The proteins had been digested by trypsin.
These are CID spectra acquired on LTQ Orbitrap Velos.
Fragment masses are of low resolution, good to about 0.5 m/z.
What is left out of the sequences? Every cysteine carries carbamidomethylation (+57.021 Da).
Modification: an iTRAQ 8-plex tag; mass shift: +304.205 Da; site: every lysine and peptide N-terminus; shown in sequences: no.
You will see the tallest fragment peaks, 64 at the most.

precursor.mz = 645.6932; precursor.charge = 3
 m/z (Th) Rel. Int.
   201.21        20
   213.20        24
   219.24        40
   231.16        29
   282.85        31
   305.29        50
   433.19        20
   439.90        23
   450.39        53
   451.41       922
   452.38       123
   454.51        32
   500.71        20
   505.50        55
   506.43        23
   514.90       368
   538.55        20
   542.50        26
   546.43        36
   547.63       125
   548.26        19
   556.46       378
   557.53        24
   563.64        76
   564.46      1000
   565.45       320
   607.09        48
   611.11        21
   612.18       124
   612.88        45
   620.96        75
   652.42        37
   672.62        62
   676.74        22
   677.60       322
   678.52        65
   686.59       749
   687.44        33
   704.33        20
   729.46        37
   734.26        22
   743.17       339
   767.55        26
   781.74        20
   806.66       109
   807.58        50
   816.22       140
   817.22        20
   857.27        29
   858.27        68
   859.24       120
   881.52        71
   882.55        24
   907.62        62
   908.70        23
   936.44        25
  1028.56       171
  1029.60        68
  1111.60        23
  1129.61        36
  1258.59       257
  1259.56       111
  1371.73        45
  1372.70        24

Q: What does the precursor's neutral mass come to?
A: It comes to 1934.058 Da, via (m/z − 1.00728) × 3.

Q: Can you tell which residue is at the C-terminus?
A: K = lysine.

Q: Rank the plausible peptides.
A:
- SIM[Oxidation]DNFTEIIK | 0.99

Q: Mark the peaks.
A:
  451.41 y1
  564.46 y2
  282.85 y2^2+
  677.60 y3
  806.66 y4
  907.62 y5
  454.51 y5^2+
  505.50 b2
  652.42 b3
  767.55 b4
  881.52 b5
  1028.56 b6
  514.90 b6^2+
  1129.61 b7
  1258.59 b8
  1371.73 b9
  686.59 b9^2+
  743.17 b10^2+
  546.43 y2-H2O
  1111.60 b7-H2O
  556.46 b7-H2O^2+
  620.96 b8-H2O^2+
  452.38 y1 isotope
  506.43 b2 isotope
  678.52 y3 isotope
  807.58 y4 isotope
  882.55 b5 isotope
  908.70 y5 isotope
  1029.60 b6 isotope
  1259.56 b8 isotope
  1372.70 b9 isotope

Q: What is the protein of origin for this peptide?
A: Mediator of RNA polymerase II transcription subunit 22 (Med22, A0JPN6, Rattus norvegicus), residues 28 to 38; the same sequence is also encoded elsewhere (other genes: 1).

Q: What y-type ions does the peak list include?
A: y1, y2, y3, y4 and y5.

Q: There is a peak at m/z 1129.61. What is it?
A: m/z 1129.61 represents b7, namely the first 7 residues (SIMDNFT), charge 1+.

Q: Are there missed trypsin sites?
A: The peptide contains none.